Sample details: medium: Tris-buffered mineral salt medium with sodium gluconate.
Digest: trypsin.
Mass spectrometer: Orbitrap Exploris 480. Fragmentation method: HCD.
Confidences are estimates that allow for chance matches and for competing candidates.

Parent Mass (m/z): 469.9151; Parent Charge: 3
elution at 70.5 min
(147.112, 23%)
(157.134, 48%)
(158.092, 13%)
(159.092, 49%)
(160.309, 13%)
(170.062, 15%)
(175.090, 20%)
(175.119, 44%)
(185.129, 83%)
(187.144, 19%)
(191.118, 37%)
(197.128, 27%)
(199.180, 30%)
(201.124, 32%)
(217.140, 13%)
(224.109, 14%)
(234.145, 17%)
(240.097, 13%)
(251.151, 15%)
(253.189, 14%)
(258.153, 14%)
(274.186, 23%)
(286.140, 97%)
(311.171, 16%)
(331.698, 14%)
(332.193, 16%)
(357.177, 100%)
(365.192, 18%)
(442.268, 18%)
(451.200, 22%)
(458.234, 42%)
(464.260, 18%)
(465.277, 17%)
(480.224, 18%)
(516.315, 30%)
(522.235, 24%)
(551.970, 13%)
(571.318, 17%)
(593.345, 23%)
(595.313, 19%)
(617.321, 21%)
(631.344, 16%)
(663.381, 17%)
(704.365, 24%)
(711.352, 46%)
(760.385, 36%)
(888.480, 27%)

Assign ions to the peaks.
y1 = 175.12, y2 = 274.19, y4 = 516.32, y5 = 631.34, y6 = 760.39, y7 = 888.48, y10++ = 595.31, b11++ = 617.32, y1-NH3 = 158.09, a2 = 191.12, prec++ = 704.37

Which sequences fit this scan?
#1 FAGMLKEDIEVR: confident

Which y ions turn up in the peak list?
y1, y2, y4, y5, y6, y7 and y10.

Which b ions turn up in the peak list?
b11.

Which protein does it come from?
Small ribosomal subunit protein uS3 (rpsC, Q1LI43), residues 29 to 40.

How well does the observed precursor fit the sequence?
Referenced to the computed m/z of 469.9149, the error is +0.5 ppm.